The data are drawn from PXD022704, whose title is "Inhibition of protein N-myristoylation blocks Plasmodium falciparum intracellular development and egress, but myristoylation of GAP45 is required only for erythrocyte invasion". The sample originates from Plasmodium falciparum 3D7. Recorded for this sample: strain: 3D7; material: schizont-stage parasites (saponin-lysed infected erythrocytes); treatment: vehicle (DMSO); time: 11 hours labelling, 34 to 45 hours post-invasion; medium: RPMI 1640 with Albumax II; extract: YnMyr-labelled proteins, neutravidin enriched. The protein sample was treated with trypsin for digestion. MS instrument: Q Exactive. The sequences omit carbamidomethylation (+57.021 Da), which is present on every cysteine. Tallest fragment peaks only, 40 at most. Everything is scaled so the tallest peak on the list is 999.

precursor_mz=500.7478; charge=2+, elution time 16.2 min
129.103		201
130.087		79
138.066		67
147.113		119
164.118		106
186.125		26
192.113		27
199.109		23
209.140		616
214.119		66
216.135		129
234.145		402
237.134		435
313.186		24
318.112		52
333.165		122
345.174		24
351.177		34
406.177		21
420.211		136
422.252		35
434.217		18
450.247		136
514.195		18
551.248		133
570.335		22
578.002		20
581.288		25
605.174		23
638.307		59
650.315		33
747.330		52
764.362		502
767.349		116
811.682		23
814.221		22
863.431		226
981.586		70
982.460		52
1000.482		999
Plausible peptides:
1. HVNVMGESK [very strong]
PTMs: none
Molecular formula: C41H69N13O14S
Precursor error: +0.3 ppm
Matched intensity: 71%
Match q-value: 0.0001
Protein: Mature parasite-infected erythrocyte surface antigen (PF3D7_0500800, Q8I492)
Location: 200-208
Protein's organism: Plasmodium falciparum
Annotated peaks:
- y1 +K, 147.113
- y2 +S, 234.145
- y4 +GE, 420.211
- y5 +M, 551.248
- y6 +V, 650.315
- y7 +N, 764.362
- y8 +V, 863.431
- b2 +HV, 237.134
- b3 +N, 351.177
- b4 +V, 450.247
- b5 +M, 581.288
- b6 +G, 638.307
- b7 +E, 767.349
- y1-H2O, 129.103
- y1-NH3, 130.087
- y2-H2O, 216.135
- y3-H2O, 345.174
- y7-NH3, 747.330
- b3-H2O, 333.165
- a2, 209.140
- a4, 422.252
- int VN-CO, 186.125
- int VN, 214.119
- int VNV, 313.186
- int MGE, 318.112